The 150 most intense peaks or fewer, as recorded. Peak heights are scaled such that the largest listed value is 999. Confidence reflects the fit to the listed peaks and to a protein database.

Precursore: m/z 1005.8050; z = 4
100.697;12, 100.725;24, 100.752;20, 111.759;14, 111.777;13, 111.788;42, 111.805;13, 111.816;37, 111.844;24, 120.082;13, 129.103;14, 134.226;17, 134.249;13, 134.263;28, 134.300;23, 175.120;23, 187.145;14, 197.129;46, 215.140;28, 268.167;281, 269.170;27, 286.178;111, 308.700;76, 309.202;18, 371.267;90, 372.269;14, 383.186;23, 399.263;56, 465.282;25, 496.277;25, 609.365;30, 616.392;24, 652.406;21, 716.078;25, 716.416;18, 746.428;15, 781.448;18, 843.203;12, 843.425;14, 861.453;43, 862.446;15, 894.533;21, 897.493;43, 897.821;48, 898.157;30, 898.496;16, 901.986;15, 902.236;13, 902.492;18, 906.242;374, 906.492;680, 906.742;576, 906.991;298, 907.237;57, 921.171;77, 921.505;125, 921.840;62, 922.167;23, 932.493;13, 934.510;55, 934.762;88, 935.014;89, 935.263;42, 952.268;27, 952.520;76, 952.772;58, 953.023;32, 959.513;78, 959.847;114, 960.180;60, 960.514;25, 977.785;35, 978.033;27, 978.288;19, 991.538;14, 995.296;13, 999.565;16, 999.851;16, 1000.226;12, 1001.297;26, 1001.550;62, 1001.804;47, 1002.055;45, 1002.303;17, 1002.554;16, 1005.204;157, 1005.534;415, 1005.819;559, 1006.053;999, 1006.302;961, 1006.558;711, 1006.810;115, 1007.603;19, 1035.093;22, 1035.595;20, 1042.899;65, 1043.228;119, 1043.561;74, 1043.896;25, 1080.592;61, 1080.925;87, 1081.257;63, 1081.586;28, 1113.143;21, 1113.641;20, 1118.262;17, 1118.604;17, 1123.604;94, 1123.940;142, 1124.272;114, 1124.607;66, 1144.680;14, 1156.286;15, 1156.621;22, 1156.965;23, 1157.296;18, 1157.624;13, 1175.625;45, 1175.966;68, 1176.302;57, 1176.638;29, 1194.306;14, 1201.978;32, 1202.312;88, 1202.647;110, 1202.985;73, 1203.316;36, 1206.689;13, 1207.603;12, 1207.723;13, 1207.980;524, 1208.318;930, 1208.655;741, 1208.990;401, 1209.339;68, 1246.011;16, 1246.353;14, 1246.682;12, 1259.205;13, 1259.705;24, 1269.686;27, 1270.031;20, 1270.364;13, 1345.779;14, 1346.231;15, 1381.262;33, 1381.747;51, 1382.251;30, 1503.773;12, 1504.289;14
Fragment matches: y1 at 175.120 | y5 at 616.392 | y5++ at 308.700 | y8++ at 465.282 | y19+++ at 716.078 | y24+++ at 897.493 | y25++ at 1381.262 | y25+++ at 921.171 | y26+++ at 959.513 | y28+++ at 1042.899 | y29+++ at 1080.592 | y30+++ at 1123.604 | y32+++ at 1175.625 | y33+++ at 1207.980 | y34++++ at 934.510 | y35++++ at 952.268 | b2 at 215.140 | b3 at 286.178 | b4 at 399.263 | b7 at 652.406 | b8 at 781.448 | b9 at 894.533 | b11 at 1144.680 | b12 at 1259.705 | b2-H2O at 197.129 | b3-H2O at 268.167 | a2 at 187.145 | a4 at 371.267 | precursor-H2O++++ at 1001.297 | precursor-NH3++++ at 1001.550 | internal PGVEL at 496.277 | internal PGVELL at 609.365 | imm F at 120.082 | b3-H2O 13C at 269.170 | y5++ 13C at 309.202 | a4 13C at 372.269 | y19+++ 13C at 716.416 | y24+++ 13C at 897.821 | y24+++ 13C2 at 898.157 | y24+++ 13C3 at 898.496 | y25+++ 13C at 921.505 | y25+++ 13C2 at 921.840 | y25+++ 13C3 at 922.167 | y34++++ 13C at 934.762 | y34++++ 13C2 at 935.014 | y34++++ 13C3 at 935.263 | y35++++ 13C at 952.520 | y35++++ 13C2 at 952.772 | y35++++ 13C3 at 953.023 | y26+++ 13C at 959.847 | y26+++ 13C2 at 960.180 | y26+++ 13C3 at 960.514 | precursor-NH3++++ 13C at 1001.804 | precursor-NH3++++ 13C2 at 1002.055 | precursor-NH3++++ 13C3 at 1002.303 | y28+++ 13C at 1043.228 | y28+++ 13C2 at 1043.561 | y28+++ 13C3 at 1043.896 | y29+++ 13C at 1080.925 | y29+++ 13C2 at 1081.257 | y29+++ 13C3 at 1081.586 | y30+++ 13C at 1123.940 | y30+++ 13C2 at 1124.272 | y30+++ 13C3 at 1124.607 | y32+++ 13C at 1175.966 | y32+++ 13C2 at 1176.302 | y32+++ 13C3 at 1176.638 | y33+++ 13C at 1208.318 | y33+++ 13C2 at 1208.655 | y33+++ 13C3 at 1208.990
Match: LTALPGVELLHDAPFGNEFAVRLPVSAFEVVDRLTAR, 90%
Calculated monoisotopic mass: 4019.1633 Da
Precursor mass error: +6.9 ppm
Explained intensity: 45%
Bonds covered: 14 of 36
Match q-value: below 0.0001
Source protein: Probable glycine dehydrogenase (decarboxylating) subunit 1 (gcvPA, Q72C59)
Protein positions: 364-400

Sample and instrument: Species listed for the study: Nitratidesulfovibrio vulgaris str. Hildenborough and Methanococcus maripaludis S2. Sample details: material: whole cells; medium: CCMA medium, anaerobic, 37 °C; time: stationary phase. Enzymatic digestion was performed using trypsin. Instrument = Orbitrap Exploris 480; fragmentation = HCD.